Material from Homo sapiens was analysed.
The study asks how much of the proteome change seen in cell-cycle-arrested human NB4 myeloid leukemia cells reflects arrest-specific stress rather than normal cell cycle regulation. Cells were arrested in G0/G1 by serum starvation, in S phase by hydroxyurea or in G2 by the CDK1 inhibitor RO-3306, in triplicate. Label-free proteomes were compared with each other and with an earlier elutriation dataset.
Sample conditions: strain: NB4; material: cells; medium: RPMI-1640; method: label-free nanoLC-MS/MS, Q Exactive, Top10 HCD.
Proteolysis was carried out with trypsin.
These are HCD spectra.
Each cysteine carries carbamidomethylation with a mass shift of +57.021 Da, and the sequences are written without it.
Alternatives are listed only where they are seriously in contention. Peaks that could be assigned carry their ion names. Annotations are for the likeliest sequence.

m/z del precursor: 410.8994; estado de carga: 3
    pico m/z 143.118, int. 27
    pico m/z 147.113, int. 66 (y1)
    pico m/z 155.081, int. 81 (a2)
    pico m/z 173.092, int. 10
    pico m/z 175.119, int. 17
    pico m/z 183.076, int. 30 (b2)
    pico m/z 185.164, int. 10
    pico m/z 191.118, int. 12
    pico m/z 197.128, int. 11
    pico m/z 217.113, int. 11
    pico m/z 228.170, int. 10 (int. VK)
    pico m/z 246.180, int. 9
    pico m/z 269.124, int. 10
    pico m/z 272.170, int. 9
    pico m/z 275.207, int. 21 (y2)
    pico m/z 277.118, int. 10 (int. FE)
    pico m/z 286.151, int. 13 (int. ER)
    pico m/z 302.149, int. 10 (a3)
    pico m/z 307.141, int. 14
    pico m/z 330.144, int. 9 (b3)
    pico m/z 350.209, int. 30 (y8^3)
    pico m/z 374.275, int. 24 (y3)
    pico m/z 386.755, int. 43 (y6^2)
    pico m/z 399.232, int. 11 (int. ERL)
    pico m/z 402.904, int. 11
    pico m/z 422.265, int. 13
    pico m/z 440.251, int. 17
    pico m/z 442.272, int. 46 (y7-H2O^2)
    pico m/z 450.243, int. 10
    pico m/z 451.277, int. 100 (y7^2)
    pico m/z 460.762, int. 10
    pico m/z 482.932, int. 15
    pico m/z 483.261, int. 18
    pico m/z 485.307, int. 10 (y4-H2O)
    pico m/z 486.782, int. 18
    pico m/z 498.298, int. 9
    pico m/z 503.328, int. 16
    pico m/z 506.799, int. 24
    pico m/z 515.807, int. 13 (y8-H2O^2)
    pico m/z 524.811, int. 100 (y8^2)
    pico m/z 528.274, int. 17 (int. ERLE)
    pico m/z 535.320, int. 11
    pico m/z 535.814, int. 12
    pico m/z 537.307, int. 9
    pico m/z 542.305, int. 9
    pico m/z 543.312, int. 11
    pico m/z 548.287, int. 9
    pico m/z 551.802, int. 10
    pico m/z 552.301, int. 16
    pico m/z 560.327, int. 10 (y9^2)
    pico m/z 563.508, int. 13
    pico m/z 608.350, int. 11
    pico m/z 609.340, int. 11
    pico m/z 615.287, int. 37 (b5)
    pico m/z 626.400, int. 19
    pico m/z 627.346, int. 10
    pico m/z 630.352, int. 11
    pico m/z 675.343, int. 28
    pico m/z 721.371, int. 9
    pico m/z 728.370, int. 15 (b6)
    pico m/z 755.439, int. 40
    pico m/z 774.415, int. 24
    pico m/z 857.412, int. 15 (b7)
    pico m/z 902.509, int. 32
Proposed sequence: [Gln->pyro-Glu]-QAFERLEVKK (almost certain, 99%)
Modified residues: cyclisation to pyroglutamate on the N-terminus
Molecular formula: C56H91N15O16
Monoisotopic mass: 1229.6768 Da
Precursor mass error: -0.4 ppm
Share of listed intensity explained: 55%
Protein match: Threonine--tRNA ligase 1, cytoplasmic (TARS1, P26639)
Protein positions: 214-223
Organism: Homo sapiens
Observed mass: 1229.676 Da
Residues whose order the peaks leave open: none